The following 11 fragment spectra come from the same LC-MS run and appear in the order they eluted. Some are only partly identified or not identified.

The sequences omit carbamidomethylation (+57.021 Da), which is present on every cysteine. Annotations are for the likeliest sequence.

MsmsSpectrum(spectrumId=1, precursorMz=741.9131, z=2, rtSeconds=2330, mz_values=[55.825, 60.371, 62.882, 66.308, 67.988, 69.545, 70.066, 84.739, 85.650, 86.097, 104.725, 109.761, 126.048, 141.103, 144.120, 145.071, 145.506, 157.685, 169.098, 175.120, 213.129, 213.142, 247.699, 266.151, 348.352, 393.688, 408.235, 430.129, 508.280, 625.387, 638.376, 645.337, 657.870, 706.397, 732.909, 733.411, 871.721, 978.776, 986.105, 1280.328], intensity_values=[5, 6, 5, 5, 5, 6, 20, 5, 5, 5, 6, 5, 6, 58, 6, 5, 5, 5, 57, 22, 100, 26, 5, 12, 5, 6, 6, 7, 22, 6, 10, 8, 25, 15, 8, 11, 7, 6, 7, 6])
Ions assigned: immonium P = 70.066, immonium L/I = 86.097, a2 = 141.103, b2 = 169.098, y1 = 175.120, b3 = 266.151, b5 = 508.280, y5 = 638.376, b6 = 645.337, y11++ = 657.870, y12++ = 706.397, precursor-H2O++ = 732.909, precursor-H2O++ isotope = 733.411
Proposed peptide: APPIEHSIHQVVR (99%)
Order not fixed by the main ion series: I4-E5, S7-I8, H9-V12

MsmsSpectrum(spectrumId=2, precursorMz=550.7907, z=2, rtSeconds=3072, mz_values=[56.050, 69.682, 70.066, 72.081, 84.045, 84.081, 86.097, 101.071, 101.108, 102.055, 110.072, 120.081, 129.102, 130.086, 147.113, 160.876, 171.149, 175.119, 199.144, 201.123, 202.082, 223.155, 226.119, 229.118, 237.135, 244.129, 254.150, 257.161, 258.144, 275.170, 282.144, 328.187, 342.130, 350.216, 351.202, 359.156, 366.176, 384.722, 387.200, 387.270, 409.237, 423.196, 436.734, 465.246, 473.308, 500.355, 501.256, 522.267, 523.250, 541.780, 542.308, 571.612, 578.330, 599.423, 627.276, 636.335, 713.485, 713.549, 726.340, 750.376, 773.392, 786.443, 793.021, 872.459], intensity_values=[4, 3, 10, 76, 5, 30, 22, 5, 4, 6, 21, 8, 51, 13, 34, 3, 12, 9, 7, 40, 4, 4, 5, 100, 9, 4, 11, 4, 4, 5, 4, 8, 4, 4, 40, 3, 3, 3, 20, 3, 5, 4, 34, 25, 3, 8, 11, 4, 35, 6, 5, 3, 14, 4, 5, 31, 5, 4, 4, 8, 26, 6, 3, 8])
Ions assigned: immonium V = 72.081, immonium E-H2O = 84.045, immonium K-NH3 = 84.081, immonium L/I = 86.097, immonium K = 101.108, immonium E = 102.055, immonium H = 110.072, immonium F = 120.081, y1-H2O = 129.102, y1-NH3 = 130.086, y1 = 147.113, a2 = 201.123, b2 = 229.118, VH internal = 237.135, b3 = 328.187, VHI internal = 350.216, y3 = 351.202, EVH internal = 366.176, y7++ = 387.200, HIGD internal = 423.196, y8++ = 436.734, b4 = 465.246, y9++ = 501.256, y5 = 523.250, precursor-H2O++ = 541.780, b5 = 578.330, y6 = 636.335, b7 = 750.376, y7 = 773.392, y8 = 872.459
Proposed peptide: VEVHIGDGFK (99%)
Order not fixed by the main ion series: G6-D7, G8-F9

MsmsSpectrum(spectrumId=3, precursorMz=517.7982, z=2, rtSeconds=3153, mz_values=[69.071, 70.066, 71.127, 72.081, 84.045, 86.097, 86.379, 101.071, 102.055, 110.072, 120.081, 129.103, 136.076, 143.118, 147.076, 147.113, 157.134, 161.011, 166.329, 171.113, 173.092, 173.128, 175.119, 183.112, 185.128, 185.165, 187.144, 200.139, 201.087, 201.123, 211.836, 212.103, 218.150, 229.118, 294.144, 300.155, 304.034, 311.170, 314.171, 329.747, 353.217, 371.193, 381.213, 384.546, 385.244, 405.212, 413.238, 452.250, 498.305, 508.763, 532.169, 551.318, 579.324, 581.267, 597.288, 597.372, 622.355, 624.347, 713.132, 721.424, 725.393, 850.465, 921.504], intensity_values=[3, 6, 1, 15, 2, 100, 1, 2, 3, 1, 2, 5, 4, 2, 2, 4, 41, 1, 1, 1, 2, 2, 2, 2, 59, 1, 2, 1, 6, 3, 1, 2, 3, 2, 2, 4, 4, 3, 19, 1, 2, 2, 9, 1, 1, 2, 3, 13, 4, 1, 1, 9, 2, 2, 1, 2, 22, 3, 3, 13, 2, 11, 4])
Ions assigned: immonium V = 72.081, immonium E-H2O = 84.045, immonium L/I = 86.097, immonium E = 102.055, y1-H2O = 129.103, immonium Y = 136.076, VA-CO internal = 143.118, y1 = 147.113, a2 = 157.134, VA internal = 171.113, AE-CO internal = 173.092, b2 = 185.128, y2-H2O = 200.139, AE internal = 201.087, y2-NH3 = 201.123, y2 = 218.150, EV internal = 229.118, AEV internal = 300.155, b3 = 314.171, AEVA internal = 371.193, y3 = 381.213, a4 = 385.244, AVAY internal = 405.212, b4 = 413.238, y4 = 452.250, y5 = 551.318, y6 = 622.355, y7 = 721.424, y8 = 850.465, y9 = 921.504
Proposed peptide: IAEVAVAYAK (99%)
Order not fixed by the main ion series: none

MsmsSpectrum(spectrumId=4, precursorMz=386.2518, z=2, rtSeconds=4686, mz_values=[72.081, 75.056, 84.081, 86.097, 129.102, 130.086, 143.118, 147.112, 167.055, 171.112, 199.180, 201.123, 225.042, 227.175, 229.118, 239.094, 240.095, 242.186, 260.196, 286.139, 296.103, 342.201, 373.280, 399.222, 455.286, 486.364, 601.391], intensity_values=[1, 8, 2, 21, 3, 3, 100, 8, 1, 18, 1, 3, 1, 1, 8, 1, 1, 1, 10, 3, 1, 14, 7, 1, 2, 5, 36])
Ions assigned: immonium K-NH3 = 84.081, immonium L/I = 86.097, y1-H2O = 129.102, y1-NH3 = 130.086, a2 = 143.118, y1 = 147.112, b2 = 171.112, IL-CO internal = 199.180, ID-CO internal = 201.123, IL internal = 227.175, ID internal = 229.118, y2-H2O = 242.186, y2 = 260.196, b3 = 286.139, IDI internal = 342.201, y3 = 373.280, b4 = 399.222, IDIL internal = 455.286, y4 = 486.364, y5 = 601.391
Proposed peptide: GIDILLK (99%)
Order not fixed by the main ion series: G1-I2

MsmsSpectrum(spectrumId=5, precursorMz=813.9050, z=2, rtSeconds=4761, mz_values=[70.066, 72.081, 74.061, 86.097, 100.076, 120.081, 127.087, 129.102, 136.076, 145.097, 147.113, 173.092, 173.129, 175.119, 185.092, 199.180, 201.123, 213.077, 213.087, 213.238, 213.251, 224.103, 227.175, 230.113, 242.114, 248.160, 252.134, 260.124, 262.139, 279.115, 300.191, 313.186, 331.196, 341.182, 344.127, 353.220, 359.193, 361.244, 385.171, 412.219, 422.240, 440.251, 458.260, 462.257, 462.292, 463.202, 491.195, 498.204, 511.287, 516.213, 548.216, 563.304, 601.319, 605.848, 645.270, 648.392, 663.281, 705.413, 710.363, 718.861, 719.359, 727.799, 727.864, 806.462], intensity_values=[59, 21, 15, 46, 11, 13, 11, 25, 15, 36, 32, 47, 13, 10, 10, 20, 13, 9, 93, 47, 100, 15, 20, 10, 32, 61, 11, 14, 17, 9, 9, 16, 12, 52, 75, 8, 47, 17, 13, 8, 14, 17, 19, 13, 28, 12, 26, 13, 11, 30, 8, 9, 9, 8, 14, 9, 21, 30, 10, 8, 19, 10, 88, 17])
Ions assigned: immonium P = 70.066, immonium V = 72.081, immonium T = 74.061, immonium L/I = 86.097, immonium F = 120.081, y1-H2O = 129.102, a2 = 145.097, y1 = 147.113, b2 = 173.092, VT-CO internal = 173.129, PD-CO internal = 185.092, VT internal = 201.123, PD internal = 213.087, GTT-H2O internal = 242.114, y2 = 248.160, b3-H2O = 252.134, GTT internal = 260.124, MF internal = 279.115, PDM internal = 344.127, y3 = 361.244, b4 = 385.171, y4 = 462.292, PDMF internal = 491.195, b5-H2O = 498.204, b5 = 516.213, PDMFG internal = 548.216, b6-H2O = 645.270, y6 = 648.392, b6 = 663.281, y7 = 705.413, y14-H2O++ = 718.861, y14++ = 727.864, y8 = 806.462
Proposed peptide: ATPDMFGTTGSVTITK (99%)
Order not fixed by the main ion series: A1-T2, P3-D4, G7-T8, S11-V12

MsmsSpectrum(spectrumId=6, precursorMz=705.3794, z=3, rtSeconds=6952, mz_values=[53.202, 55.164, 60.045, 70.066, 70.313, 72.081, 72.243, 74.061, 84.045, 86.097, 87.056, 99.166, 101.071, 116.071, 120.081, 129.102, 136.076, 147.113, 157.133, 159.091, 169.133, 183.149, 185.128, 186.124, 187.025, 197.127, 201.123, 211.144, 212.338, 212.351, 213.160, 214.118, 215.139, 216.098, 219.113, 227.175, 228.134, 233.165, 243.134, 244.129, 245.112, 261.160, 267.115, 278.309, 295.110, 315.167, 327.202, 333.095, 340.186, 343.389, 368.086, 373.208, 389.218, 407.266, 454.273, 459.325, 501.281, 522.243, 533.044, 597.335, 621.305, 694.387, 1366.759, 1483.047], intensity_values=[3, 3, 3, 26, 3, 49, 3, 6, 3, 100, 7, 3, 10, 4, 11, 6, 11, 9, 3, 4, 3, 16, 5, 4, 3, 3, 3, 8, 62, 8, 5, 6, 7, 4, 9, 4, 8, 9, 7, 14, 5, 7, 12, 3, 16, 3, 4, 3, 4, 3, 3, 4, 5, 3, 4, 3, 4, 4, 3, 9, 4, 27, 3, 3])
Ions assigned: immonium S = 60.045, immonium P = 70.066, immonium V = 72.081, y1++ = 74.061, immonium L/I = 86.097, immonium N = 87.056, y1-H2O = 129.102, immonium Y = 136.076, y1 = 147.113, AI-CO internal = 157.133, AI internal = 185.128, NV-CO internal = 186.124, IT-H2O internal = 197.127, y2-NH3 = 201.123, VI internal = 213.160, NV internal = 214.118, IT internal = 215.139, NT internal = 216.098, LN internal = 228.134, a2 = 267.115, b2 = 295.110, VNT internal = 315.167, LNV internal = 327.202, ITSA internal = 373.208, y9-H2O++ = 389.218, y7 = 597.335, b5 = 621.305, y8 = 694.387
Proposed peptide: YMLNVITSAIVNTPPPGGAAK (90%)
Order not fixed by the main ion series: Y1-M2, L3-V5, I6-T13, P15-A20

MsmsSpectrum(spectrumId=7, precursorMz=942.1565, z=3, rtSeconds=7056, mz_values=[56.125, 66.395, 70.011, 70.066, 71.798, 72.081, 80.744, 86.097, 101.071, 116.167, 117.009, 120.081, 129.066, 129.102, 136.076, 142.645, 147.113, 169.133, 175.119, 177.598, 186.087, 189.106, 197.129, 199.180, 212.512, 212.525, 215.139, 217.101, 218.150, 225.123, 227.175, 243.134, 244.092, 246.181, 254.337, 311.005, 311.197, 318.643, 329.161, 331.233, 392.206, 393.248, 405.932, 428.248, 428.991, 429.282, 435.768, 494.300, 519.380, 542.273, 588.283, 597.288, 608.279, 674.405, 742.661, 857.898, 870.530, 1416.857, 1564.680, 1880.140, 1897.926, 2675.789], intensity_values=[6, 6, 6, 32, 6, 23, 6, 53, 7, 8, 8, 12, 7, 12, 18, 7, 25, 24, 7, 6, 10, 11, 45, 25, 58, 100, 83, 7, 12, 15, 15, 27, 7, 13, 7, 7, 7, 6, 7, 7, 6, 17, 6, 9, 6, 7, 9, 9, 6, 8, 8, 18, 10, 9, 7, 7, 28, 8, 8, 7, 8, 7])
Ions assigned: immonium P = 70.066, immonium V = 72.081, immonium L/I = 86.097, immonium Q = 101.071, immonium F = 120.081, y1-H2O = 129.102, immonium Y = 136.076, y1 = 147.113, a2 = 215.139, y2 = 218.150, b2-H2O = 225.123, b2 = 243.134, y3 = 331.233, y8++ = 435.768, y6 = 674.405, y8 = 870.530
Proposed peptide: ELPGSTGHAPGFVGQYNELPVLTELAK (60%)

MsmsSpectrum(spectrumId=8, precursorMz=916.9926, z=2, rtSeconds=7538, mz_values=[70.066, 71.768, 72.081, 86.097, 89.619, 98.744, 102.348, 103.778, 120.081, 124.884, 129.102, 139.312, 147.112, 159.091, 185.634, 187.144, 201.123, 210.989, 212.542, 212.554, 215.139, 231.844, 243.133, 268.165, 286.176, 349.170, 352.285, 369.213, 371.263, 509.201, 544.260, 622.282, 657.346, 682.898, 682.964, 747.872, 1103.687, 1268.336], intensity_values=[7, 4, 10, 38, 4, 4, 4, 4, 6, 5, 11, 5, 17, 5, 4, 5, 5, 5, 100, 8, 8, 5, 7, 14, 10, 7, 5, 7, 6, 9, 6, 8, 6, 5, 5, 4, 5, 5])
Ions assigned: immonium V = 72.081, immonium L/I = 86.097, y1-H2O = 129.102, y1 = 147.112, a2 = 187.144, b2 = 215.139, b3-H2O = 268.165, b3 = 286.176, y3 = 349.170, y4 = 509.201, y5 = 622.282, b6 = 657.346
Proposed peptide: ITAIEELAGVTILCSDK (90%)
Order not fixed by the main ion series: I1-T2, I4-E6, L7-I12, S15-D16

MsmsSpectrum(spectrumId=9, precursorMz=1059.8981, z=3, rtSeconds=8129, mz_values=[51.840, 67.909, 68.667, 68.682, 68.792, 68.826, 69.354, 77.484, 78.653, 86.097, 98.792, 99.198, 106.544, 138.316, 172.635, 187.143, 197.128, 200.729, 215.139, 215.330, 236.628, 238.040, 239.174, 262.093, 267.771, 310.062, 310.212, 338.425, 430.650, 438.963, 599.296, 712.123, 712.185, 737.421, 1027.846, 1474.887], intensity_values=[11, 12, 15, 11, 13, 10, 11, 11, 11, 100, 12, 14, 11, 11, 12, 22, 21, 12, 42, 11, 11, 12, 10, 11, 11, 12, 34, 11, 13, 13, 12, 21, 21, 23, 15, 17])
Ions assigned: immonium L/I = 86.097, a2 = 187.143, b2-H2O = 197.128, b2 = 215.139, b3-H2O = 310.212, b6-H2O = 599.296, y7 = 737.421
Proposed peptide: ITISSDEAQSIIEQHIAYLQSLPPADLPK (60%)

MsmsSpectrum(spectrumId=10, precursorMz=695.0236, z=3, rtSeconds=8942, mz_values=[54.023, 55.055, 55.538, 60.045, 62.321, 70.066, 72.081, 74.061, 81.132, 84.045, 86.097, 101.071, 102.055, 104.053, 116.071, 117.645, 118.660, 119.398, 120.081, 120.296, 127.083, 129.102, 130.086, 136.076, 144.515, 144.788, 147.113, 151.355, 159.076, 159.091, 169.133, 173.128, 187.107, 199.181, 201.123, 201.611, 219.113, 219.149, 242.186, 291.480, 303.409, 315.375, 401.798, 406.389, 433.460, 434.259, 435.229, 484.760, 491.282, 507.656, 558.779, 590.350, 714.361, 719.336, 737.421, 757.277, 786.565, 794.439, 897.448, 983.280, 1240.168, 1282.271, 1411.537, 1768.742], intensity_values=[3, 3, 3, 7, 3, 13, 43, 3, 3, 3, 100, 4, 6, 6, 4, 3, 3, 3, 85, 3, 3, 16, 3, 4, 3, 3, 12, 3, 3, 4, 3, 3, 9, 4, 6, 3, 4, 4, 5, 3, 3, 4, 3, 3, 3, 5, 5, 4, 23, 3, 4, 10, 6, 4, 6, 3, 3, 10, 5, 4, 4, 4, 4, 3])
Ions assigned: immonium S = 60.045, immonium V = 72.081, y1++ = 74.061, immonium E-H2O = 84.045, immonium L/I = 86.097, immonium E = 102.055, immonium M = 104.053, immonium F = 120.081, y1-H2O = 129.102, y1-NH3 = 130.086, y1 = 147.113, AS internal = 159.076, LS-CO internal = 173.128, LS internal = 201.123, FA internal = 219.113, y2-H2O = 242.186, y4 = 434.259, y10++ = 484.760, y5 = 491.282, y6 = 590.350, y7 = 737.421, y8 = 794.439, b8 = 897.448
Proposed peptide: VMSHLSELFASSGFVGSSLK (90%)
Order not fixed by the main ion series: V1-L8, F9-A10, S17-L19

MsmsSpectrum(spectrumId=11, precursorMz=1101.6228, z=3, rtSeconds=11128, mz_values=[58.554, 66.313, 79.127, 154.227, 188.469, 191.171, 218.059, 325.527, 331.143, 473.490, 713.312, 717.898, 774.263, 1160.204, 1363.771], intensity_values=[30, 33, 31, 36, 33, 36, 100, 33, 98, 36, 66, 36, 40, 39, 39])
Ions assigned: b2 = 218.059, b3 = 331.143
Proposed peptide: GCIVGSDIGVLAVAIVKQGANELPGLTDVVLPK (60%)

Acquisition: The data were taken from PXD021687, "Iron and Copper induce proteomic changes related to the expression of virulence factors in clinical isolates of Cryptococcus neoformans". Sample: Cryptococcus neoformans VNI. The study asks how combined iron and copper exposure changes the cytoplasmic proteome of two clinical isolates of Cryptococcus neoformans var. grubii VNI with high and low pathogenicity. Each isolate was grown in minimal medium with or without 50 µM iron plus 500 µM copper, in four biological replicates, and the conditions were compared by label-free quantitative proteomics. Sample details: strain: clinical isolate 2807 (VNI); material: cytoplasmic protein extract of yeast cells; medium: minimal medium. Proteolysis: trypsin. The mass spectrometer used for acquisition was Q Exactive HF.